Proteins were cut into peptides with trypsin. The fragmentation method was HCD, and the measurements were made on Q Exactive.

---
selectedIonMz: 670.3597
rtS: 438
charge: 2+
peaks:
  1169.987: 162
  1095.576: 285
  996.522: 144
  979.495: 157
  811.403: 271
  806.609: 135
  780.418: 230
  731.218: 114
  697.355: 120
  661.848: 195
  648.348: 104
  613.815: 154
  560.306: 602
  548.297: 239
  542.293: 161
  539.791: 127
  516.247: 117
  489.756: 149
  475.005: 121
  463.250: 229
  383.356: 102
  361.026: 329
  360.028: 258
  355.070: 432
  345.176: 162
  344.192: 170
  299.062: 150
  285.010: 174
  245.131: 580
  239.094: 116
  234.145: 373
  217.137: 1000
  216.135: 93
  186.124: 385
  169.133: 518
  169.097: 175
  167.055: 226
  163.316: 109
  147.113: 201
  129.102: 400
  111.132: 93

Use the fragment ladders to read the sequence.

The precursor sits at m/z 670.3597 with charge 2+, so the neutral mass is 1338.705 Da.

Here is the y series, read from the C-terminus and starting from water plus a proton (19.018):
y1 147.113: +128.095 = K
y2 234.145: +87.032 = S
y4 463.250: +229.105 = tentatively Q + T, order unknown
y5 560.306: +97.056 = P
y6 697.355: +137.049 = H
y7 811.403: +114.048 = N
y8 996.522: +185.119 = K(+57.02)
y9 1095.576: +99.054 = V
From the last y ion to the whole peptide (MH+): 244.14 = tentatively F + P, or L/I + M, order unknown

b ladder, read from the N-terminal end, beginning with a proton (1.007):
b2 245.131: +244.124 = tentatively F + P, or L/I + M, order unknown
b(n) 780.418: +535.287 = unidentified residues

Combined: [gap 244.124]VK(+57.02)NHP[gap 229.105]SK. These steps give only the mass of each gap.

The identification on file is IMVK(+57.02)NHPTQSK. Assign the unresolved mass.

The gap of 244.124 is IM, calculated 244.125.
The gap of 229.105 is TQ, calculated 229.106.
Peptide mass: 1338.708 Da (calculated).

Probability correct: 0.90
Peak labels:
* 217.137 = a(2)
* 560.306 = y(5)
* 245.131 = b(2)
* 129.102 = y(1)-H2O
* 234.145 = y(2)
* 1095.576 = y(9)
* 811.403 = y(7)
* 548.297 = y(9)++
* 780.418 = b(6)
* 463.250 = y(4)
* 147.113 = y(1)
* 661.848 = prec-NH3++
* 344.192 = y(3)-H2O
* 345.176 = y(3)-NH3
* 542.293 = y(5)-H2O
* 979.495 = y(8)-NH3
* 613.815 = y(10)++
* 489.756 = b(8)++
* 996.522 = y(8)
* 539.791 = y(9)-NH3++
* 697.355 = y(6)
* 216.135 = y(2)-H2O